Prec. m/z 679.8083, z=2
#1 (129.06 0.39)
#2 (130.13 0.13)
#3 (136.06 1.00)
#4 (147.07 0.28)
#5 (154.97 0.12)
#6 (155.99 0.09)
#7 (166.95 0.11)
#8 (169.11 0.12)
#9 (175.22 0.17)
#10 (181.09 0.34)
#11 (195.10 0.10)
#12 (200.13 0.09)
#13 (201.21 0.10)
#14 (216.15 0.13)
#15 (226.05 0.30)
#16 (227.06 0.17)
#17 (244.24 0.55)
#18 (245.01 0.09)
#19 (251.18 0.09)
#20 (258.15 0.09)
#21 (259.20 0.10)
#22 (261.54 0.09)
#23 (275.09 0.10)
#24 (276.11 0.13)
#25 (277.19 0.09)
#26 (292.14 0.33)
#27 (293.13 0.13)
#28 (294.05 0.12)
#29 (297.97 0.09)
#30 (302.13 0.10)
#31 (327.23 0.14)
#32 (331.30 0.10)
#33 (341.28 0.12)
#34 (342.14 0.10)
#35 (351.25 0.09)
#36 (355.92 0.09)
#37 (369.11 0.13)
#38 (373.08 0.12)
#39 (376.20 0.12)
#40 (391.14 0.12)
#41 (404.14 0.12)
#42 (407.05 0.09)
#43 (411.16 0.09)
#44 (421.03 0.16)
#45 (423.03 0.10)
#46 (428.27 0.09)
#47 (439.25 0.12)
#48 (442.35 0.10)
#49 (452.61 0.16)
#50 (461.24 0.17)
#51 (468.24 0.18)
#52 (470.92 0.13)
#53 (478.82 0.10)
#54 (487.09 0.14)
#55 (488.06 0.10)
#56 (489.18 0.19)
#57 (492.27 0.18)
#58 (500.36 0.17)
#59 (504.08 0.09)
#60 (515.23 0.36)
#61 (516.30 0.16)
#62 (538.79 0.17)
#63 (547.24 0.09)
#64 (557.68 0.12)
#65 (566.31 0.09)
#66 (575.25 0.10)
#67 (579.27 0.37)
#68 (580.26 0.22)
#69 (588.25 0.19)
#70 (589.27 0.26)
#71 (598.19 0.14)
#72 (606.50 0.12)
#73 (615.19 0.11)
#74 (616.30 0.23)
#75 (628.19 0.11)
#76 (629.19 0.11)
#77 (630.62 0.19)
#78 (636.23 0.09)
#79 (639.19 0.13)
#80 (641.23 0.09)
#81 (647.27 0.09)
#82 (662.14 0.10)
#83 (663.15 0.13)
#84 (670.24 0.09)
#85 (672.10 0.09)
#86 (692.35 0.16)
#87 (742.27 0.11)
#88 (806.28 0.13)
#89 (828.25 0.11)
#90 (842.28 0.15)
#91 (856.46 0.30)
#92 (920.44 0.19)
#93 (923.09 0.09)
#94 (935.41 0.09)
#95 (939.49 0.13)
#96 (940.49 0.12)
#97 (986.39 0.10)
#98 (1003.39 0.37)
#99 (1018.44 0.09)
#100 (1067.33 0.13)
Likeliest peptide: YQM[Oxidation]NNISTM[Oxidation]PK (prob. 0.99)
Residues the ladder does not order: Y1-Q2
Fragment assignments: {"y1-H2O": 129.06, "y1": 147.07, "y2": 244.24, "b2-NH3": 275.09, "b2": 292.14, "y3": 391.14, "a3": 411.16, "b3": 439.25, "y4": 492.27, "y5": 579.27, "y6": 692.35, "y8": 920.44}

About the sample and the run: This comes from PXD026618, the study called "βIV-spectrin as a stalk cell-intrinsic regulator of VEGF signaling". The sample derives from Mus musculus. These spectra were measured on Orbitrap Fusion Lumos. Fragment tolerance: 0.5 m/z.